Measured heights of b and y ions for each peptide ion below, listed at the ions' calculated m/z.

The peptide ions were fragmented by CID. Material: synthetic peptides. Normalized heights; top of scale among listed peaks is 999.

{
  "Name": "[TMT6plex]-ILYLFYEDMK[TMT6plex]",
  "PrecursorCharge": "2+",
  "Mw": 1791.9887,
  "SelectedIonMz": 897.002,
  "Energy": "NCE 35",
  "peaks": [[343.254, 310, "b1"], [376.276, 130, "y1"], [456.338, 400, "b2"], [457.728, 50, "y5^2"], [507.316, 999, "y2"], [619.402, 799, "b3"], [622.343, 220, "y3"], [732.486, 589, "b4"], [751.386, 230, "y4"], [879.554, 599, "b5"], [914.449, 440, "y5"], [1042.617, 170, "b6"], [1061.517, 629, "y6"], [1171.660, 200, "b7"], [1174.602, 470, "y7"], [1286.687, 899, "b8"], [1337.665, 450, "y8"], [1417.728, 80, "b9"], [1450.749, 470, "y9"]]
}

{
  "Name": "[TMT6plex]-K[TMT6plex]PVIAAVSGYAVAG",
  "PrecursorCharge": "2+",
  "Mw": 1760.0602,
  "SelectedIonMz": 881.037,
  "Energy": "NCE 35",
  "peaks": [[569.392, 90, "b7^2"], [587.428, 30, "b1"], [612.908, 70, "b8^2"], [641.418, 130, "b9^2"], [723.367, 340, "y8"], [758.469, 999, "b11^2"], [794.404, 70, "y9"], [808.003, 509, "b12^2"], [843.521, 440, "b13^2"], [896.633, 10, "b4"], [967.670, 10, "b5"], [1038.708, 20, "b6"], [1137.776, 50, "b7"], [1224.808, 20, "b8"]]
}

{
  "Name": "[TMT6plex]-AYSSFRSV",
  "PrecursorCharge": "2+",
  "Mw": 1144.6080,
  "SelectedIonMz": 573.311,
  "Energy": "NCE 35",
  "peaks": [[205.118, 40, "y2"], [301.207, 140, "b1"], [361.219, 30, "y3"], [464.271, 130, "b2"], [471.256, 709, "b6^2"], [508.288, 40, "y4"], [514.772, 270, "b7^2"], [551.303, 999, "b3"], [595.320, 60, "y5"], [638.335, 240, "b4"], [682.352, 140, "y6"], [785.403, 160, "b5"], [845.415, 290, "y7"]]
}

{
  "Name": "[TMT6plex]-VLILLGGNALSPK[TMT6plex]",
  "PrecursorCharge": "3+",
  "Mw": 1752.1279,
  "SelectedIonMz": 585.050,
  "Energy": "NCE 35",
  "peaks": [[237.168, 45, "y2^2"], [376.276, 106, "y1"], [473.328, 999, "y2"], [543.329, 30, "y9^2"], [555.407, 45, "b3"], [560.361, 817, "y3"], [656.414, 15, "y11^2"], [668.491, 45, "b4"], [673.445, 287, "y4"], [781.575, 91, "b5"], [838.596, 15, "b6"], [895.618, 15, "b7"], [1009.661, 30, "b8"], [1080.698, 61, "b9"]]
}

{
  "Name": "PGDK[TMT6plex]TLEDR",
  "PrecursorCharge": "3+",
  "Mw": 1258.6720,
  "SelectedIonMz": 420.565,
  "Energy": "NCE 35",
  "peaks": [[155.081, 91, "b2"], [175.119, 363, "y1"], [266.640, 45, "y4^2"], [270.108, 227, "b3"], [290.146, 500, "y2"], [314.187, 999, "b4^2"], [317.164, 91, "y5^2"], [364.711, 590, "b5^2"], [485.774, 500, "b7^2"], [495.793, 363, "y6^2"], [532.273, 500, "y4"], [543.287, 318, "b8^2"], [553.306, 636, "y7^2"], [581.817, 954, "y8^2"], [633.320, 318, "y5"]]
}

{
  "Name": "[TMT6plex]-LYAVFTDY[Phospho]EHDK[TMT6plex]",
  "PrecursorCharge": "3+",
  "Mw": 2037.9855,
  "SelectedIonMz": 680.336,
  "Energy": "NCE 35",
  "peaks": [[314.684, 410, "y3^2"], [343.254, 180, "b1"], [376.276, 929, "y1"], [379.206, 60, "y4^2"], [491.303, 999, "y2"], [500.721, 579, "y5^2"], [506.318, 220, "b2"], [558.234, 280, "y6^2"], [577.355, 949, "b3"], [608.758, 270, "y7^2"], [628.362, 679, "y3"], [682.292, 10, "y8^2"], [731.826, 70, "y9^2"], [757.404, 210, "y4"], [767.345, 150, "y10^2"], [774.852, 400, "b10^2"], [823.492, 609, "b5"], [832.366, 639, "b11^2"], [848.877, 220, "y11^2"], [924.539, 210, "b6"], [1000.434, 70, "y5"], [1039.566, 480, "b7"], [1115.461, 70, "y6"], [1216.508, 50, "y7"], [1282.596, 70, "b8"], [1363.577, 40, "y8"], [1411.638, 190, "b9"]]
}